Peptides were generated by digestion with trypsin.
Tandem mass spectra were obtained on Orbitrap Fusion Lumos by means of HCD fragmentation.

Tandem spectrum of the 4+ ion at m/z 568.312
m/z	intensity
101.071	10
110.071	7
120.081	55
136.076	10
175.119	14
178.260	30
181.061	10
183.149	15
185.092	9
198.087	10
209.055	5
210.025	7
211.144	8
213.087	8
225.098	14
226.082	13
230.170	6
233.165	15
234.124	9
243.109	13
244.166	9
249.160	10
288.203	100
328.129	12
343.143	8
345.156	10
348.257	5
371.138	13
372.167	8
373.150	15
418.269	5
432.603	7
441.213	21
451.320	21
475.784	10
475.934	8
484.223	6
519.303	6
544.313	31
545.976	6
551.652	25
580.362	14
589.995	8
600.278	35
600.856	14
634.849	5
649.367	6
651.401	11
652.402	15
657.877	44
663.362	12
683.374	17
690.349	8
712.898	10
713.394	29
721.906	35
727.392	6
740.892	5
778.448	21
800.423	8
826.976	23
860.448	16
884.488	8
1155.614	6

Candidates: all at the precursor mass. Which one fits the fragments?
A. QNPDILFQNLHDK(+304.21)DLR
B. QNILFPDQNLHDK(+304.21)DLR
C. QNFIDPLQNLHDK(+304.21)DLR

C; QNFIDPLQNLHDK(+304.21)DLR. The b and y ion matches total 9 for A, 10 for B and 15 for C.

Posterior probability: 0.99
Peak assignments:
ion	m/z
y1	175.119
y2	288.203
y4^2+	418.269
y5^2+	475.784
y6^2+	544.313
y7^2+	600.856
y8^2+	657.877
y9^2+	721.906
y10^2+	778.448
y10^3+	519.303
y11^2+	826.976
y11^3+	551.652
y12^2+	884.488
y12^3+	589.995
b2	243.109
y8-17^2+	649.367
y9-18^2+	712.898
y9-17^2+	713.394
b2-18	225.098
b2-17	226.082
b3-18	372.167
b3-17	373.150
b5-18	600.278
a1	101.071
int PL-28	183.149
int DP-28	185.092
int PL	211.144
int DP	213.087
int DK(+304.21)D	663.362
int HDK(+304.21)D	800.423
immonium H	110.071
immonium F	120.081